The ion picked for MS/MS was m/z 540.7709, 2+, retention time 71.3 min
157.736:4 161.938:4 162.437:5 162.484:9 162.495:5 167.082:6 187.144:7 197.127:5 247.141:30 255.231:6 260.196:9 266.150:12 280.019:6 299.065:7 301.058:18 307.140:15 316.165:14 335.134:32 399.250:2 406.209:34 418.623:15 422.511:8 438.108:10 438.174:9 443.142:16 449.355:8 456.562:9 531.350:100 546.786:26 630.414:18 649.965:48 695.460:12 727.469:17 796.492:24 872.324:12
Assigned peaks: 260.20: y2 +LK, 531.35: y5 +GTI, 630.41: y6 +V, 727.47: y7 +P, 796.49: y8-98
Peptide: EGS[+79.9663]PVGTILK
Certainty: 0.65
Not ruled out: EGS[+79.9663]PVGTIIK, probability 0.30
These differ only by I and L, which have the same mass.

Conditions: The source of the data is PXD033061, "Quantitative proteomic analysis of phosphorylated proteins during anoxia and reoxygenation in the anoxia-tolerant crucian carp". Material from Carassius carassius was analysed. Sample details: material: brain; extract: phosphopeptides (TiO2 enrichment). Proteolysis: trypsin. Instrument | Q Exactive.